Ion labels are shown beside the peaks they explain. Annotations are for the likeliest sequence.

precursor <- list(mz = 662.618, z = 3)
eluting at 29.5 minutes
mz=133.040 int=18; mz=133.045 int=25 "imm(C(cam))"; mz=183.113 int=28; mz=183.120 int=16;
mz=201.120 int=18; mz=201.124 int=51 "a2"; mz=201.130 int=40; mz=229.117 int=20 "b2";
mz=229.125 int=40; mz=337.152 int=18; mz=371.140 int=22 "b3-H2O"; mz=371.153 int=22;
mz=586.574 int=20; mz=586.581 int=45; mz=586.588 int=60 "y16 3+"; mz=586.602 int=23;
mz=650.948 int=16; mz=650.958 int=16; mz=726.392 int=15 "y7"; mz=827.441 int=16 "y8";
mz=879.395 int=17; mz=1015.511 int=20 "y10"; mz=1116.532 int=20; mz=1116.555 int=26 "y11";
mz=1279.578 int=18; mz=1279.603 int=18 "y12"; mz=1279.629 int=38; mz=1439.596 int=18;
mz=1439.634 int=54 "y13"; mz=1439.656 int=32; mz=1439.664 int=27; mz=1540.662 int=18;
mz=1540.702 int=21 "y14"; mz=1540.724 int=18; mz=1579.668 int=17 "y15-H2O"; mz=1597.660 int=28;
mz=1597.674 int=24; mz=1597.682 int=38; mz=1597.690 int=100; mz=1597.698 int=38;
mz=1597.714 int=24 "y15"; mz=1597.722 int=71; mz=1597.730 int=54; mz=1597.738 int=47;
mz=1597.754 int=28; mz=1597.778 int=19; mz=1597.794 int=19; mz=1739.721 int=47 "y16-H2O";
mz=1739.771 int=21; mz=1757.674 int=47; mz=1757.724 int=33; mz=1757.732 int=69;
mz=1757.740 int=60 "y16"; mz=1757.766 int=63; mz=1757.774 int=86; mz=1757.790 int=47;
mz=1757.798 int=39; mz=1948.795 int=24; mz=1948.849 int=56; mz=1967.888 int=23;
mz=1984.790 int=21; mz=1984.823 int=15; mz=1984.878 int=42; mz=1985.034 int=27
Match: EVC[+57.0215]GTC[+57.0215]YTGMTTHGNVAK (near certain, 99%)
Formula: C80H128N24O29S3
Theoretical neutral mass: 1984.8441 Da
Matched intensity: 24%

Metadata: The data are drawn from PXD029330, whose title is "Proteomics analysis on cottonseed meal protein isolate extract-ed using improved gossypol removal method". This one is from Gossypium hirsutum. Alkaline protein extraction and acid precipitation, then 0.34 M phosphoric acid in 95% ethanol gossypol removal. Filter-based trypsin digestion. Nano-LC C18, 75 min gradient, TripleTOF 6600 data-dependent acquisition, top 30 precursors. The sample: material: cottonseed meal protein isolate; treatment: gossypol removal (phosphoric acid in ethanol). Digestion was done with trypsin. Acquisition instrument: TripleTOF 6600.